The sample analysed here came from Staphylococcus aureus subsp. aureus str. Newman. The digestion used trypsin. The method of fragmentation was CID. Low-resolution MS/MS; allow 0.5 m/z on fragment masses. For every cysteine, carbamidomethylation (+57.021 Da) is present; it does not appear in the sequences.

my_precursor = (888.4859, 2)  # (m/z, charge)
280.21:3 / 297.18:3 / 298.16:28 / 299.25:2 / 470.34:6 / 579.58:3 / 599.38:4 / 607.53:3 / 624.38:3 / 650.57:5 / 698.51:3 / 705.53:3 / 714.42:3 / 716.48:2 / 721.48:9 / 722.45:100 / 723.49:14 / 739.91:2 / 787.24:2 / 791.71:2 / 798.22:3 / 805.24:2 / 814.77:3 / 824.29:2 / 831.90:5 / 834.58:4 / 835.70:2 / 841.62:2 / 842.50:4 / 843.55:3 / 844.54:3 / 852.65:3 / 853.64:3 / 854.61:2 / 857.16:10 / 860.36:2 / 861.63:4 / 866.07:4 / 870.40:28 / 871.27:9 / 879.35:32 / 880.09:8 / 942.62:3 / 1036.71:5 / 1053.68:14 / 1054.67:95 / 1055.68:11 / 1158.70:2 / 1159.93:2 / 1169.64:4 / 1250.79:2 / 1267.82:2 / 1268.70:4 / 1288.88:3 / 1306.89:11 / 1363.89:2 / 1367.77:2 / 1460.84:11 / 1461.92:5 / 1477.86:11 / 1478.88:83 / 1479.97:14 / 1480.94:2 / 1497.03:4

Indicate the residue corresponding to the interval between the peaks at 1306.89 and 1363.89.
The two peaks differ by 57.00; this matches glycine (G), residue mass 57.02.

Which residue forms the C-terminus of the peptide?
R = arginine.

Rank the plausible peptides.
IR[+10.0083]EVVDGYK[+8.0142]VEGDLR[+10.0083] (99%)

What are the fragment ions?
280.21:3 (?) / 297.18:3 (?) / 298.16:28 (y2) / 299.25:2 (?) / 470.34:6 (y4) / 579.58:3 (a5) / 599.38:4 (y5) / 607.53:3 (b5) / 624.38:3 (?) / 650.57:5 (?) / 698.51:3 (y6) / 705.53:3 (b6-NH3) / 714.42:3 (?) / 716.48:2 (?) / 721.48:9 (?) / 722.45:100 (b6) / 723.49:14 (b6 13C) / 739.91:2 (?) / 787.24:2 (?) / 791.71:2 (?) / 798.22:3 (?) / 805.24:2 (?) / 814.77:3 (?) / 824.29:2 (?) / 831.90:5 (?) / 834.58:4 (y7) / 835.70:2 (y7 13C) / 841.62:2 (?) / 842.50:4 (?) / 843.55:3 (?) / 844.54:3 (?) / 852.65:3 (?) / 853.64:3 (?) / 854.61:2 (?) / 857.16:10 (?) / 860.36:2 (?) / 861.63:4 (?) / 866.07:4 (?) / 870.40:28 (?) / 871.27:9 (?) / 879.35:32 (p-H2O++) / 880.09:8 (?) / 942.62:3 (b8) / 1036.71:5 (y9-H2O) / 1053.68:14 (?) / 1054.67:95 (y9) / 1055.68:11 (y9 13C) / 1158.70:2 (?) / 1159.93:2 (?) / 1169.64:4 (y10) / 1250.79:2 (y11-H2O) / 1267.82:2 (?) / 1268.70:4 (y11) / 1288.88:3 (b11-H2O) / 1306.89:11 (b11) / 1363.89:2 (b12) / 1367.77:2 (y12) / 1460.84:11 (b13-H2O) / 1461.92:5 (?) / 1477.86:11 (?) / 1478.88:83 (b13) / 1479.97:14 (b13 13C) / 1480.94:2 (?) / 1497.03:4 (?)

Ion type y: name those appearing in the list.
y2, y4, y5, y6, y7, y9, y10, y11 and y12.

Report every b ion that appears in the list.
b5, b6, b8, b11, b12 and b13.

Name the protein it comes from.
Small ribosomal subunit protein uS13 (rpsM, A6QJ68), residues 56 to 70.